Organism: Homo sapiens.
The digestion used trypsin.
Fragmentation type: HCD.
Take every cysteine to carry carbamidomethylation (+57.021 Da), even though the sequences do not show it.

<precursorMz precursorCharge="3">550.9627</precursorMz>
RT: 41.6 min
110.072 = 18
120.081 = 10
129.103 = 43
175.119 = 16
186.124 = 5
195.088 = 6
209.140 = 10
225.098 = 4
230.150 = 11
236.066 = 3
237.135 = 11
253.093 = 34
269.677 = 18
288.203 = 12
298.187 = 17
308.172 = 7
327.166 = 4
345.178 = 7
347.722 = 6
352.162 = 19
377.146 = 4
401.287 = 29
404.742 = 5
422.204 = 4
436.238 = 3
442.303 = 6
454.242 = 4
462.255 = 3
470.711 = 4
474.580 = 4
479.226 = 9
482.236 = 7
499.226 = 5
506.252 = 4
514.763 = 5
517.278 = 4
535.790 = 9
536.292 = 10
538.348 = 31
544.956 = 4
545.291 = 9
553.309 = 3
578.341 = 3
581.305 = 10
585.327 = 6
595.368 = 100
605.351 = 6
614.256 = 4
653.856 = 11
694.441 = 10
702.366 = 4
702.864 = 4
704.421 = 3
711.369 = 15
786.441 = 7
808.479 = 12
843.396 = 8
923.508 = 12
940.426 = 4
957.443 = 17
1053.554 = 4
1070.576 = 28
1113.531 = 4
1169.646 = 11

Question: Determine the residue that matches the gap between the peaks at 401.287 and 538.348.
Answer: The residue matching the gap of 137.061 is histidine (H), residue mass 137.059.

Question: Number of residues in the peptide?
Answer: Peptide length = 14 residues.

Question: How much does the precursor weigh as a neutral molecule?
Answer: Taking the proton mass 1.00728 off the m/z and then multiplying by 3 gives 1649.866 Da.

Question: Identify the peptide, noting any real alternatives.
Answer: TKDHVFDNVGHLIR
Estimated probability: 98%
Close rivals: none found

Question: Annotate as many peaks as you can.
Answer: y1 (175.119); y2 (288.203); y3 (401.287); y4 (538.348); y4^2 (269.677); y5 (595.368); y5^2 (298.187); y6 (694.441); y6^2 (347.722); y7 (808.479); y7^2 (404.742); y8 (923.508); y8^2 (462.255); y9 (1070.576); y9^2 (535.790); y10 (1169.646); y10^2 (585.327); y11^2 (653.856); y11^3 (436.238); y12^2 (711.369); y12^3 (474.580); y13^3 (517.278); b2 (230.150); b3 (345.178); b4 (482.236); b5 (581.305); b7 (843.396); b7^2 (422.204); b8 (957.443); b8^2 (479.226); b10 (1113.531); y5-17 (578.341); y9-17 (1053.554); y12-18^2 (702.366); b3-18 (327.166); b8-17 (940.426); b8-17^2 (470.711); a4 (454.242); a5 (553.309); parent-18^3 (544.956); parent-17^3 (545.291); int(GH) (195.088); int(HV-28) (209.140); int(DH-28) (225.098); int(HV) (237.135); int(DH) (253.093); int(GHL) (308.172); int(DHV) (352.162); int(FDN) (377.146); imm. H (110.072); imm. F (120.081); y9^2 isotope (536.292); y12-18^2 isotope (702.864)